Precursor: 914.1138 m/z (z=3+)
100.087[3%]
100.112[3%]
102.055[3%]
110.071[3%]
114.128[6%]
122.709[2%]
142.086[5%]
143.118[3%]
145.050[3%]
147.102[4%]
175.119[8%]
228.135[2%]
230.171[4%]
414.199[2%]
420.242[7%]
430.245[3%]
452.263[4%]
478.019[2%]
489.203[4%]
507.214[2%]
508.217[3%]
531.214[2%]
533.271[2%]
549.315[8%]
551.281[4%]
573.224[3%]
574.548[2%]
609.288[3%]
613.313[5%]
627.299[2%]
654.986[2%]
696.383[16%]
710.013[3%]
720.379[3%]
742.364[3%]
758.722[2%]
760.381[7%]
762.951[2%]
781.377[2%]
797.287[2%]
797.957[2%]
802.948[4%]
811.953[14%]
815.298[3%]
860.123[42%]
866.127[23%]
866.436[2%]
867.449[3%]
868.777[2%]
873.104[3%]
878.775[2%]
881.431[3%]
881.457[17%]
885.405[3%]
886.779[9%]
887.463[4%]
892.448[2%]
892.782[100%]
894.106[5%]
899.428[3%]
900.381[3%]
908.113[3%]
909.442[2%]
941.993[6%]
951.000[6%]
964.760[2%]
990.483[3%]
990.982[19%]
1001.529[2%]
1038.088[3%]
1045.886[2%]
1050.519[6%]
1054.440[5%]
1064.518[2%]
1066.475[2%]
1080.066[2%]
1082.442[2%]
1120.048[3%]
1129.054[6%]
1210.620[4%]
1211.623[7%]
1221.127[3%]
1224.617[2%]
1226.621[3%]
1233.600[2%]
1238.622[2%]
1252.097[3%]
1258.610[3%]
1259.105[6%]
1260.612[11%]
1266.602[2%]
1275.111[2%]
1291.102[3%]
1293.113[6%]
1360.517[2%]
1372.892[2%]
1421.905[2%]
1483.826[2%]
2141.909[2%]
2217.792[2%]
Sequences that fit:
* [TMTpro]-DEAGLREK[TMTpro]DY[Phospho]DFPPPM[Oxidation]R (probable, 90%)
Chemical formula: C105[13C]14H185N26[15N]4O39PS
Error: -1.1 ppm
Organism: Homo sapiens
Order taken from the database: E2-D9, Y10-D11, P13-M16
Fragment ions: 892.782 prec-64(3+), 990.982 b11(2+), 881.457 prec-98(3+), 696.383 y6-64, 811.953 b9(2+), 175.119 y1, 549.315 y5-64, 760.381 y6, 420.242 b1, 1054.440 y8-64, 613.313 y5, 802.948 b9-18(2+), 452.263 y4-64, 908.113 prec-18(3+), 102.055 imm(E), 1275.111 b16-17(2+), 1064.518 b12(2+)

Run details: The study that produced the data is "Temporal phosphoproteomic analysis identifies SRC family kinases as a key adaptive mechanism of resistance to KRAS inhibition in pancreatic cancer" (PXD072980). Taxonomy: Homo sapiens. The sample: material: pancreatic cancer cells. Proteolysis was carried out with trypsin. Instrument = Orbitrap Exploris 480; fragmentation = HCD.